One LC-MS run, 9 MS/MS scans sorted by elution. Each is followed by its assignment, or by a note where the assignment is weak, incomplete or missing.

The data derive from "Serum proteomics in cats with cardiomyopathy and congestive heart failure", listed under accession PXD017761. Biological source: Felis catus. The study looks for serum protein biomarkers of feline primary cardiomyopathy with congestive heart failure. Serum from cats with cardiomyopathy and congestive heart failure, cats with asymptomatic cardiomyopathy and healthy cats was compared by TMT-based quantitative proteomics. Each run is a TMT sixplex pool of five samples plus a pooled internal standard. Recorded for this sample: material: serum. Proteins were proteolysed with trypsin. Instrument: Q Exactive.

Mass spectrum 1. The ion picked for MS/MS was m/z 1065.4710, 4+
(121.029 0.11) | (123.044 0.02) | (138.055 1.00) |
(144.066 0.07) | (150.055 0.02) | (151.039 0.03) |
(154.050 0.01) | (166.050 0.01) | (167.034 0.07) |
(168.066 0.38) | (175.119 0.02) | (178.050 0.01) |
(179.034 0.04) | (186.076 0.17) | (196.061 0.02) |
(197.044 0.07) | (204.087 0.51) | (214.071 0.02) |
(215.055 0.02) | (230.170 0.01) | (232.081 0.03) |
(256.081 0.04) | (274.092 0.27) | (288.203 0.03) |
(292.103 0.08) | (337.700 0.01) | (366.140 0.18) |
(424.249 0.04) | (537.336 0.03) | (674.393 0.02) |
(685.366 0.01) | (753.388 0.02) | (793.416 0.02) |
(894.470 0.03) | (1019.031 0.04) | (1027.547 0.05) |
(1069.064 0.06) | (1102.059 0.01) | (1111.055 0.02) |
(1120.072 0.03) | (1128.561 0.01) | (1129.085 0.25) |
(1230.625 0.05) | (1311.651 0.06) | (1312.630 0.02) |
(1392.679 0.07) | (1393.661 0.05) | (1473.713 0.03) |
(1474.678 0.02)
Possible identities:
1) [TMT6plex]-GHLHMQN[Glycan:HexNAc4Hex5NeuAc2]ITFQTEIR, fairly high, 90%
Matched intensity: 81% | Species: Felis catus | Precursor neutral mass: 4257.855 Da | Order not shown by the fragments: G1-H2, M5-I8, F10-E13
Ion assignments:
138.055 → ox HexNAc fragment
144.066 → ox HexNAc fragment
168.066 → ox HexNAc-2H2O
175.119 → y(1)
186.076 → ox HexNAc-H2O
204.087 → ox HexNAc
230.170 → whole tag
274.092 → ox NeuAc-H2O
288.203 → y(2)
292.103 → ox NeuAc
337.700 → b(4)(2+)
366.140 → ox HexHexNAc
424.249 → b(2)
537.336 → b(3)
674.393 → b(4)
685.366 → Y0(3+)
793.416 → y(6)
894.470 → y(7)
1027.547 → Y0(2+)
1129.085 → Y1(2+)
1230.625 → Y2(2+)
1311.651 → Y3(2+)
1392.679 → Y4(2+)
1473.713 → Y5(2+)

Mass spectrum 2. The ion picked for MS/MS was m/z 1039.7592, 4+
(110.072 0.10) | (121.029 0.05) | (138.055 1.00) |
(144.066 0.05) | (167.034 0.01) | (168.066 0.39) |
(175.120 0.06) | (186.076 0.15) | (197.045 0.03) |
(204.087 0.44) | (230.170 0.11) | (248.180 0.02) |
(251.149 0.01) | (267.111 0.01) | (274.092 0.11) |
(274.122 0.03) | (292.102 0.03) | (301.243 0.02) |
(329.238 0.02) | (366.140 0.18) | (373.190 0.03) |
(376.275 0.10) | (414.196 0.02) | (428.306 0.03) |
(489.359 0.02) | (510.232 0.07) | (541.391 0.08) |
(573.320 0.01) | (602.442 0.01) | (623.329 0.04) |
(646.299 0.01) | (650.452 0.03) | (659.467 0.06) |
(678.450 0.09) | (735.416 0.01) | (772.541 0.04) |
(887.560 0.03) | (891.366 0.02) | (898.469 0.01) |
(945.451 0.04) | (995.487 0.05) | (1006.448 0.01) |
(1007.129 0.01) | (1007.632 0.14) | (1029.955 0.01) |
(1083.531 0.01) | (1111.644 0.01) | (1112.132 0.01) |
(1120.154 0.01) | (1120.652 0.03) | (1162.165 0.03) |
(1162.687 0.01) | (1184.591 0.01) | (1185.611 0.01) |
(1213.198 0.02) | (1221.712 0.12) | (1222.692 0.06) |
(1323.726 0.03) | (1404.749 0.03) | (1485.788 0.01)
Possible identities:
1) [TMT6plex]-VVLHPNYSNVDIGLIK[TMT6plex], glycosylated (about 1915 Da of glycan, composition uncertain), taking the precursor as the M+2 isotope peak, fairly high, 90%
Precursor neutral mass: 4155.008 Da
Ion assignments:
110.072 → Imm-H
138.055 → ox HexNAc fragment
144.066 → ox HexNAc fragment
168.066 → ox HexNAc-2H2O
186.076 → ox HexNAc-H2O
204.087 → ox HexNAc
230.170 → whole tag
251.149 → int(LH)
301.243 → a(1)
329.238 → b(1)
366.140 → ox HexHexNAc
376.275 → y(1)
428.306 → b(2)
489.359 → y(2)
541.391 → b(3)
602.442 → y(3)
650.452 → a(4)
659.467 → y(4)
678.450 → b(4)
772.541 → y(5)
1120.154 → Y0(2+)
1120.652 → Y0(2+) isotope
1221.712 → Y1(2+)

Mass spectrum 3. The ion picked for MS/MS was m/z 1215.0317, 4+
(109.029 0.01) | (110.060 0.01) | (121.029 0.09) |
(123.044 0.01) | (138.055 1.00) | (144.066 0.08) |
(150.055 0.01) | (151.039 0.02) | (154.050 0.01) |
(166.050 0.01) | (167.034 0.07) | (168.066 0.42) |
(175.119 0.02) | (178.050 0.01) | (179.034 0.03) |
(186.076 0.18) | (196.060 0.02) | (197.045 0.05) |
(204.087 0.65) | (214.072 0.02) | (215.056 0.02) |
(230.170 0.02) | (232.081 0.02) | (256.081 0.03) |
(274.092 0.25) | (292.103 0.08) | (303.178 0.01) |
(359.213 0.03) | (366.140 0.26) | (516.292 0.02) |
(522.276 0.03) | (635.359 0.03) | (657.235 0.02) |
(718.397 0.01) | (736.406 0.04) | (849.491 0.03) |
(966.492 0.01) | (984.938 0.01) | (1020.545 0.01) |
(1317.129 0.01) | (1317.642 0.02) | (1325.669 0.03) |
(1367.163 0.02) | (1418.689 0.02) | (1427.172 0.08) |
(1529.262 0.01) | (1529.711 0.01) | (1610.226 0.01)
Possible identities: unknown
Precursor neutral mass: 4856.098 Da

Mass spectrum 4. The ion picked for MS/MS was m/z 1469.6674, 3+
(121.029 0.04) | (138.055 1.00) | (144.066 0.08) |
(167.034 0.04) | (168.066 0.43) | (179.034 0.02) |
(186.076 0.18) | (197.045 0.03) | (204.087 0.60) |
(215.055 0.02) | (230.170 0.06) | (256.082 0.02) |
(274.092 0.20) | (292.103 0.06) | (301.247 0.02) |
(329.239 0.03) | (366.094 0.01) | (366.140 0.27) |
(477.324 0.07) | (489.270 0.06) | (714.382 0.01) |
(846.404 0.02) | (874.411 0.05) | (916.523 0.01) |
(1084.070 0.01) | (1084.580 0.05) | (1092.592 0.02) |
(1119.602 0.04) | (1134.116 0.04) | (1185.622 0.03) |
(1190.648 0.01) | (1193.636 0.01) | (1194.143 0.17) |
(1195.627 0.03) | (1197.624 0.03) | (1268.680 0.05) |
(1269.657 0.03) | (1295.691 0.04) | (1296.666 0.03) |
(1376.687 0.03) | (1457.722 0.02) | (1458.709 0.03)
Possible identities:
1) [TMT6plex]-VC[Carbamidomethyl]PQC[Carbamidomethyl]PLLAPLNDTK[TMT6plex] carrying about 2223 Da of N-glycan of unsettled composition, fairly high, 90%
Precursor neutral mass: 4405.980 Da
Ion assignments:
138.055 → ox HexNAc fragment
144.066 → ox HexNAc fragment
168.066 → ox HexNAc-2H2O
186.076 → ox HexNAc-H2O
204.087 → ox HexNAc
230.170 → whole tag
301.247 → a(1)
329.239 → b(1)
366.140 → ox HexHexNAc
477.324 → y(2)
489.270 → b(2)
714.382 → b(4)
874.411 → b(5)
916.523 → y(6)
1092.592 → Y0(2+)
1194.143 → Y1(2+)
1197.624 → b(8)
1268.680 → b(9)
1295.691 → Y2(2+)
1457.722 → Y4(2+)

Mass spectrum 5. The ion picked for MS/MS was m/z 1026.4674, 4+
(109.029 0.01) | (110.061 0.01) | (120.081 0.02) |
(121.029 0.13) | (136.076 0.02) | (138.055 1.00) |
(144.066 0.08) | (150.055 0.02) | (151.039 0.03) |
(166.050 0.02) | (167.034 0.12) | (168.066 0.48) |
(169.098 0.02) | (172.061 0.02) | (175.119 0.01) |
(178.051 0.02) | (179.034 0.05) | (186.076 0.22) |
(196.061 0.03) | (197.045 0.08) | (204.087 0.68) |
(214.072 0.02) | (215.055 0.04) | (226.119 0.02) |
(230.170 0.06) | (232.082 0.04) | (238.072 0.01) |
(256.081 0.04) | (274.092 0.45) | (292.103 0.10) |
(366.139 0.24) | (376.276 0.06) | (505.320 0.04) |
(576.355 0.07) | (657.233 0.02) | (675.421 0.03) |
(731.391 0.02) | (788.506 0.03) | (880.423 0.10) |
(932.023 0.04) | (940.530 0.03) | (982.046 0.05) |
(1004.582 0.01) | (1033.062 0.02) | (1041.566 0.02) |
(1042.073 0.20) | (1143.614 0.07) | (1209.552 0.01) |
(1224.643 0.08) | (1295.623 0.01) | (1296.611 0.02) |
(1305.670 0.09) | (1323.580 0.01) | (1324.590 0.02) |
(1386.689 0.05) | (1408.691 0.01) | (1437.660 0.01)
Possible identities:
1) [TMT6plex]-GNQSLFTDLVAEK[TMT6plex], glycosylated (about 2223 Da of glycan, composition uncertain), fairly high, 90%
Precursor neutral mass: 4101.840 Da
Ion assignments:
120.081 → Imm-F
138.055 → ox HexNAc fragment
144.066 → ox HexNAc fragment
168.066 → ox HexNAc-2H2O
186.076 → ox HexNAc-H2O
204.087 → ox HexNAc
230.170 → whole tag
366.139 → ox HexHexNAc
376.276 → y(1)
505.320 → y(2)
576.355 → y(3)
675.421 → y(4)
788.506 → y(5)
940.530 → Y0(2+)
1004.582 → y(7)
1042.073 → Y1(2+)
1143.614 → Y2(2+)
1224.643 → Y3(2+)
1305.670 → Y4(2+)
1386.689 → Y5(2+)

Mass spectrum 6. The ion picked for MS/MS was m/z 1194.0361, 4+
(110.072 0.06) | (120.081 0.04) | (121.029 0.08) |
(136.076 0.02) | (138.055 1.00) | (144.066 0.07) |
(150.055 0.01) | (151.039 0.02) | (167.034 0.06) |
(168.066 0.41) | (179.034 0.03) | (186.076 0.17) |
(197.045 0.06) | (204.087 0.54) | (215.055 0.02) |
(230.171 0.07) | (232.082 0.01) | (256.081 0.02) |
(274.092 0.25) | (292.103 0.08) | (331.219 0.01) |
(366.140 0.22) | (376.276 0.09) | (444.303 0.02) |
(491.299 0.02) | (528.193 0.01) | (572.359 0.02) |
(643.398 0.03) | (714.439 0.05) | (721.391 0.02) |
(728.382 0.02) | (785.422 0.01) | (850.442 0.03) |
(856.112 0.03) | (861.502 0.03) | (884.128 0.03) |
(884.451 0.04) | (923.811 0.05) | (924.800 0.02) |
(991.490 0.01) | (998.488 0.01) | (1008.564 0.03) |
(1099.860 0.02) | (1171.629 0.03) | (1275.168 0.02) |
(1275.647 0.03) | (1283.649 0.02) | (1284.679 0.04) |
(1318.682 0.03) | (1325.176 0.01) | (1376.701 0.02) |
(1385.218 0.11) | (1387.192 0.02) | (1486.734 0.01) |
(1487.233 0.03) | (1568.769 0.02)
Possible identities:
1) [TMT6plex]-TIQAAFFYFHIN[Glycan:HexNAc4Hex5NeuAc2]YTEDK[TMT6plex] with an M+2 precursor, fairly high, 90%
Matched intensity: 86% | Precursor neutral mass: 4772.115 Da (M+2 peak) | Order not shown by the fragments: T14-E15
Ion assignments:
110.072 → Imm-H
120.081 → Imm-F
136.076 → Imm-Y
138.055 → ox HexNAc fragment
144.066 → ox HexNAc fragment
168.066 → ox HexNAc-2H2O
186.076 → ox HexNAc-H2O
204.087 → ox HexNAc
230.171 → whole tag
274.092 → ox NeuAc-H2O
292.103 → ox NeuAc
331.219 → b(1)
366.140 → ox HexHexNAc
376.276 → y(1)
444.303 → b(2)
491.299 → y(2)
528.193 → ox Hex2HexNAc
572.359 → b(3)
643.398 → b(4)
714.439 → b(5)
721.391 → y(4)
728.382 → b(10)(2+)
856.112 → Y0(3+)
861.502 → b(6)
884.451 → y(5)
923.811 → Y1(3+)
991.490 → Y2(3+)
998.488 → y(6)
1008.564 → b(7)
1171.629 → b(8)
1283.649 → Y0(2+)
1318.682 → b(9)
1385.218 → Y1(2+)
1486.734 → Y2(2+)
1487.233 → Y2(2+) isotope

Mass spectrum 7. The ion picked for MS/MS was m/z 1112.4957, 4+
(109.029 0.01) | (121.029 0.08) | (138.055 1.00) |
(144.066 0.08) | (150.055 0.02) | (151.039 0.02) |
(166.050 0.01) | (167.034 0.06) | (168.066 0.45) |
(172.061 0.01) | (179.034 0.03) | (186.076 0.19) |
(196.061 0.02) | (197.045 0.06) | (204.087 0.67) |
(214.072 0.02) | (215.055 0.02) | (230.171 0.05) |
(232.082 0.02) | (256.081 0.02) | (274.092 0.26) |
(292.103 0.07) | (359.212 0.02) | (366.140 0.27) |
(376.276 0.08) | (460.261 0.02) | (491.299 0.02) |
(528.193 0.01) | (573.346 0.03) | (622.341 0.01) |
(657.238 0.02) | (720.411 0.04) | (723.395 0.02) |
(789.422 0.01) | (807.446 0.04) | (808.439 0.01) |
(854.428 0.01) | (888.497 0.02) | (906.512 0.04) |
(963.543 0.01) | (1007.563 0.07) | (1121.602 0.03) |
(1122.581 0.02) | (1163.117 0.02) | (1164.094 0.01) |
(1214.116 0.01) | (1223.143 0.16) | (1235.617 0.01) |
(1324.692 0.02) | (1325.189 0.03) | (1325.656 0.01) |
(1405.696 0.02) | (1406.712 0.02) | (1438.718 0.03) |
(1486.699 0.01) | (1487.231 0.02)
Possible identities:
1) [TMT6plex]-ETLFSVTPGLN[Glycan:HexNAc4Hex5NeuAc2]MTMDK[TMT6plex], fairly high, 90%
Matched intensity: 86% | Species: Felis catus | Precursor neutral mass: 4445.954 Da | Order not shown by the fragments: P8-N11
Ion assignments:
138.055 → ox HexNAc fragment
144.066 → ox HexNAc fragment
168.066 → ox HexNAc-2H2O
186.076 → ox HexNAc-H2O
204.087 → ox HexNAc
230.171 → whole tag
274.092 → ox NeuAc-H2O
292.103 → ox NeuAc
359.212 → b(1)
366.140 → ox HexHexNAc
376.276 → y(1)
460.261 → b(2)
491.299 → y(2)
528.193 → ox Hex2HexNAc
573.346 → b(3)
622.341 → y(3)
657.238 → ox HexHexNAcNeuAc
720.411 → b(4)
723.395 → y(4)
789.422 → b(5)-H2O
807.446 → b(5)
854.428 → y(5)
888.497 → b(6)-H2O
906.512 → b(6)
1007.563 → b(7)
1121.602 → Y0(2+)
1223.143 → Y1(2+)
1235.617 → y(9)
1324.692 → Y2(2+)
1325.189 → Y2(2+) isotope
1405.696 → Y3(2+)

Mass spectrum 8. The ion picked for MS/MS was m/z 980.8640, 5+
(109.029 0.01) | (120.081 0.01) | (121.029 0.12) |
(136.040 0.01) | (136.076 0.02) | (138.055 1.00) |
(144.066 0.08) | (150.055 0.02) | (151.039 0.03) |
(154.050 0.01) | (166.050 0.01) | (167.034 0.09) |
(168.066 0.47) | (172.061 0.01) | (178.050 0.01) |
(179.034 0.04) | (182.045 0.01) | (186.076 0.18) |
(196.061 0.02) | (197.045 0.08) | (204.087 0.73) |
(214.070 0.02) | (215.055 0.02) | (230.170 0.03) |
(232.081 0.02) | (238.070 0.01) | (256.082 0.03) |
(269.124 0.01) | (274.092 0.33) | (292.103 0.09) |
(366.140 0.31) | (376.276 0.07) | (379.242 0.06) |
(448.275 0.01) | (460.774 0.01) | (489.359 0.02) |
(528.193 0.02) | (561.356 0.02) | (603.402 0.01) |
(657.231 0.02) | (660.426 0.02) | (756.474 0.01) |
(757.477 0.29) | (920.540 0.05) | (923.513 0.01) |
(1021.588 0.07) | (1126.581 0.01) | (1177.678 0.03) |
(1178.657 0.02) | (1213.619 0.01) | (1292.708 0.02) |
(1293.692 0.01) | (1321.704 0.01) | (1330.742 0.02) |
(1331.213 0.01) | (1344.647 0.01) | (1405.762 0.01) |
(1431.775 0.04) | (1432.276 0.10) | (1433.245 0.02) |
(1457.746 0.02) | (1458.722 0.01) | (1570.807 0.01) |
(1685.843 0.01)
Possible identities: unknown
Precursor neutral mass: 4899.284 Da

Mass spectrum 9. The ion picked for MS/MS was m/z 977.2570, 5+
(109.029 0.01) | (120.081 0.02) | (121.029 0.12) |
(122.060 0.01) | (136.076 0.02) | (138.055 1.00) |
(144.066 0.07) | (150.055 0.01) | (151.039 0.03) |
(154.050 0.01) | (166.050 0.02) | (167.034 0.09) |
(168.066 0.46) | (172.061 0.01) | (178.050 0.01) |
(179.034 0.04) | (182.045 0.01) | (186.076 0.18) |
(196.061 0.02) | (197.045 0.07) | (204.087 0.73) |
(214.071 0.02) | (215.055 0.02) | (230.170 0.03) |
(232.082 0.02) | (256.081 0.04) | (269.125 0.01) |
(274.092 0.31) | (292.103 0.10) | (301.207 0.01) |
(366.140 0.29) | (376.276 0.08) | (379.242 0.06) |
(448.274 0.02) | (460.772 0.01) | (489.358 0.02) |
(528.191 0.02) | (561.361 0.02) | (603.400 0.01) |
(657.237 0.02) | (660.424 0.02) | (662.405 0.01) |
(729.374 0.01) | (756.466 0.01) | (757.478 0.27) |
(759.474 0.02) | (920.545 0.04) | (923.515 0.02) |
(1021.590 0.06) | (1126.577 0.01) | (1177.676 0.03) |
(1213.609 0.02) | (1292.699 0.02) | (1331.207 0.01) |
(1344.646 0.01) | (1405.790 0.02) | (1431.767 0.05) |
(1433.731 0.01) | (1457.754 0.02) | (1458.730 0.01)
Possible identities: no confident match
Precursor neutral mass: 4881.249 Da